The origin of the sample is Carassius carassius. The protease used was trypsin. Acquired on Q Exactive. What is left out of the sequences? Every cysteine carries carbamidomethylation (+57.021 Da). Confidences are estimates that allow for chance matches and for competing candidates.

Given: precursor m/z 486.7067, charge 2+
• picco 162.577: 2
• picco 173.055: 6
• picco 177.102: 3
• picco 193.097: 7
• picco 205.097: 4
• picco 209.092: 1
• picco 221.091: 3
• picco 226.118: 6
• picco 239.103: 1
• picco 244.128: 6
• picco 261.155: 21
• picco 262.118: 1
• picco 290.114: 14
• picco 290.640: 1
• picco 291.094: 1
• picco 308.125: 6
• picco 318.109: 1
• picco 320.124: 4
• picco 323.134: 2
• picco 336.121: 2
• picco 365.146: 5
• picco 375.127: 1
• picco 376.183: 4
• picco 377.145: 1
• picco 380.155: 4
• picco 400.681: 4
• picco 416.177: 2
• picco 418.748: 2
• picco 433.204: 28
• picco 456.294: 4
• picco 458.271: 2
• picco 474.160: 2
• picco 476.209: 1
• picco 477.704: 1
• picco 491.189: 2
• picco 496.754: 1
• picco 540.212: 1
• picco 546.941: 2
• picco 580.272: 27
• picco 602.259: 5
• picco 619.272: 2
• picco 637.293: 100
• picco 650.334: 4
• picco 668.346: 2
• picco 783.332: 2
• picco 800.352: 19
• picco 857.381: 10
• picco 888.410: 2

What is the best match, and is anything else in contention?
1) N(deam)GYGFGDNK | confident

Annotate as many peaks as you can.
261.155 y2; 376.183 y3; 433.204 y4; 580.272 y5; 290.640 y5++; 637.293 y6; 800.352 y7; 400.681 y7++; 857.381 y8; 173.055 b2; 336.121 b3; 540.212 b5; 244.128 y2-NH3; 416.177 y4-NH3; 783.332 y7-NH3; 318.109 b3-H2O; 375.127 b4-H2O; 308.125 a3; 477.704 precursor-H2O++; 177.102 int. GF-CO; 193.097 int. GY-CO; 205.097 int. GF; 221.091 int. GY; 262.118 int. GFG; 320.124 int. FGD; 377.145 int. GFGD

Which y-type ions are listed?
y2, y3, y4, y5, y6, y7 and y8.